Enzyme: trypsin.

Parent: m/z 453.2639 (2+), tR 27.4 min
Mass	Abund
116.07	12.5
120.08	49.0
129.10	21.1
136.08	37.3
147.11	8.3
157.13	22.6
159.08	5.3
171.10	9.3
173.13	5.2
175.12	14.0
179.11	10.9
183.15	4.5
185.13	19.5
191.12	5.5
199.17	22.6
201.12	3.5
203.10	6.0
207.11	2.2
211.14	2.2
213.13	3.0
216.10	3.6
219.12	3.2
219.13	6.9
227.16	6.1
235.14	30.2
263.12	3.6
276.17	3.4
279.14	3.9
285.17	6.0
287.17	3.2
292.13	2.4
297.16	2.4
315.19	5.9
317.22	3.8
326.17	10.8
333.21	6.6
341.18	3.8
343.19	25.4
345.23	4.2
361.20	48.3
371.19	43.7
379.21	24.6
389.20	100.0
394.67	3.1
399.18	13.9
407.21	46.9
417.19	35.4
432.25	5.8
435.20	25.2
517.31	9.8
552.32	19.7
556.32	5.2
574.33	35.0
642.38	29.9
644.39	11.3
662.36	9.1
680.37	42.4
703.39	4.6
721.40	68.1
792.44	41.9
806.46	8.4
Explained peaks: {"y7": 721.40, "imm. F": 120.08, "y7^2": 361.20, "y8": 792.44, "y6": 574.33, "a2": 157.13, "b2": 185.13, "y1": 175.12, "y5": 517.31, "y6-18": 556.32, "y7-18": 703.39, "y3": 345.23}
Proposed peptide: IAFGTAGLR (prob. 0.99)
Modifications: none | Elemental formula: C41H68N12O11 | Calculated mass: 904.5131 Da | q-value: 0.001 | Residues whose order the peaks leave open: T5-A6, G7-L8